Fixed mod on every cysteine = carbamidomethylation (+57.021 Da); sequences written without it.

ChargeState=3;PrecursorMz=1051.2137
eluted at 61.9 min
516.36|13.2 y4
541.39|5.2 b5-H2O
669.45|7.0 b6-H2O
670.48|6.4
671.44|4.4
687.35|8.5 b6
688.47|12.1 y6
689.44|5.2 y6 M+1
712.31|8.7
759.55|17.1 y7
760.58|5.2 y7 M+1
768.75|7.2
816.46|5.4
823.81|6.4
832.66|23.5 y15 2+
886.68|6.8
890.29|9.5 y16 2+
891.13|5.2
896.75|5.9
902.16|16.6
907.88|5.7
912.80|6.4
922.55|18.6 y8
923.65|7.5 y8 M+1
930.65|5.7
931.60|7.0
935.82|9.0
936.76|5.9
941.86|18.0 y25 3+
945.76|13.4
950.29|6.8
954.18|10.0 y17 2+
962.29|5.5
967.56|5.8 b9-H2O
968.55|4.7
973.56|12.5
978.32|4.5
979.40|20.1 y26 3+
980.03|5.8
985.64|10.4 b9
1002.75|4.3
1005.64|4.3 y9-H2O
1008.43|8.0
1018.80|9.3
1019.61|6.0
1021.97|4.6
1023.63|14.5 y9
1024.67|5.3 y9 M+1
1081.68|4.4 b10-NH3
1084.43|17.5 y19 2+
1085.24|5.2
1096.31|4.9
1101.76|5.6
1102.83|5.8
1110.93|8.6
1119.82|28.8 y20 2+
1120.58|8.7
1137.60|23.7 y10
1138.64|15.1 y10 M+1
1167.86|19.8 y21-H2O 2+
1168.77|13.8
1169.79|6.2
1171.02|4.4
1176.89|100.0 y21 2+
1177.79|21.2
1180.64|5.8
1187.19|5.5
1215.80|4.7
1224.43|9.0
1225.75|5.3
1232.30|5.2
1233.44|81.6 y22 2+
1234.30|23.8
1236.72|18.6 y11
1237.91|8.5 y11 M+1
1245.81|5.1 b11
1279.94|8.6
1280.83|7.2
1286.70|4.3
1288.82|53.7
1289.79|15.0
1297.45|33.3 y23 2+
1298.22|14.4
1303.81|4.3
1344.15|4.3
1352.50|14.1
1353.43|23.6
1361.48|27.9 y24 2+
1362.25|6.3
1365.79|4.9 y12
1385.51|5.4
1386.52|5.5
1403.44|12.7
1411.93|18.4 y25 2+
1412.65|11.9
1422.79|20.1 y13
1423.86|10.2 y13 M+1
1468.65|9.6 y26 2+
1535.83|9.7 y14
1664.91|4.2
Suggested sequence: SELTQQLNALFQDKLGEVNTYAGDLQKK
Confidence in the match: secure
Chemical formula: C138H223N37O47
Calculated mass: 3150.6197 Da
Matched intensity: 56%
Backbone bonds with an ion: 21 of 27
Protein match: Apolipoprotein A-IV (APOA4, P06727)
Protein positions: 52-79
Protein's organism: Homo sapiens

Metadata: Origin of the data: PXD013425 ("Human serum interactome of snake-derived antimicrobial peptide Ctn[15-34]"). Taxonomy: Homo sapiens. Enzymatic digestion was performed using trypsin. Which instrument and fragmentation? LTQ Orbitrap Velos and CID. Fragment m/z values are accurate only to about 0.5.